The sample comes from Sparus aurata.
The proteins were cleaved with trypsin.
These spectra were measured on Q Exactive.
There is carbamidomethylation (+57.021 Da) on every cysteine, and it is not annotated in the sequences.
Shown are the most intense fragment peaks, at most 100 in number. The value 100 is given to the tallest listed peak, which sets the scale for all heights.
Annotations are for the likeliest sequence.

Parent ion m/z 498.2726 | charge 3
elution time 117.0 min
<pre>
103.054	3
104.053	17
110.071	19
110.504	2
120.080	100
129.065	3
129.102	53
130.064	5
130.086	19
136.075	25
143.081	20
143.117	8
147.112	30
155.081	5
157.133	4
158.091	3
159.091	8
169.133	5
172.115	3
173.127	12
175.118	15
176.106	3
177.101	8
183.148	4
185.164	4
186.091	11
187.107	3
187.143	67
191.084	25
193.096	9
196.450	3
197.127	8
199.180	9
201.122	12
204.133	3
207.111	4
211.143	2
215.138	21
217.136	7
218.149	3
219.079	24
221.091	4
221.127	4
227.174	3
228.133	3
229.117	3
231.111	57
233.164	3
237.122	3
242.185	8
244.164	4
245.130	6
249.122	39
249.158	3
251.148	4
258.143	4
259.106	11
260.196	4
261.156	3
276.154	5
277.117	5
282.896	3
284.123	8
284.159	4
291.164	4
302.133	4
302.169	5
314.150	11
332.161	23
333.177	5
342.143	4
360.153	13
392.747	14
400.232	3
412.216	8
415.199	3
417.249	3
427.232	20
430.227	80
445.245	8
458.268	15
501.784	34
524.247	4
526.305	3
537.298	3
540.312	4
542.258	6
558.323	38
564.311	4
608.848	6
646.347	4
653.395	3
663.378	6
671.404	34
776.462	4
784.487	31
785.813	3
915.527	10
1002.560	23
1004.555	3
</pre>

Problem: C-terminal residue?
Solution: Lysine (K).

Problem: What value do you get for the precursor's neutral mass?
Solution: 1491.796 Da, where the mass equals 3 times (m/z − 1.00728).

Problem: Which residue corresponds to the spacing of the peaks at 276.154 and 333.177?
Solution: They sit 57.023 apart, and that matches glycine (G) (residue mass 57.021).

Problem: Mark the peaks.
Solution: {"y1": 147.11, "y2": 276.15, "y3": 333.18, "y4": 430.23, "y5": 558.32, "y6": 671.40, "y7": 784.49, "y7++": 392.75, "y8": 915.53, "y8++": 458.27, "y9": 1002.56, "y9++": 501.78, "y11++": 608.85, "b2": 277.12, "y1-H2O": 129.10, "y1-NH3": 130.09, "y2-H2O": 258.14, "y4-H2O": 412.22, "y5-H2O": 540.31, "y6-H2O": 653.40, "b2-H2O": 259.11, "b3-H2O": 360.15, "a2": 249.12, "PG internal": 155.08, "LS-CO internal": 173.13, "TL-CO internal": 187.14, "SM-CO internal": 191.08, "TL-H2O internal": 197.13, "LL-CO internal": 199.18, "LS internal": 201.12, "TL internal": 215.14, "ML-CO internal": 217.14, "SM internal": 219.08, "LL internal": 227.17, "LK internal": 242.19, "ML internal": 245.13, "PGE internal": 284.12, "TLS-H2O internal": 284.16, "TLS internal": 302.17, "LSM-H2O internal": 314.15, "LSM internal": 332.16, "LSML internal": 445.25, "imm. M": 104.05, "imm. F": 120.08}

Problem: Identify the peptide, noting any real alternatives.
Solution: EFTLSMLLKPGEK
Estimated probability: 99%
Competing matches: nothing close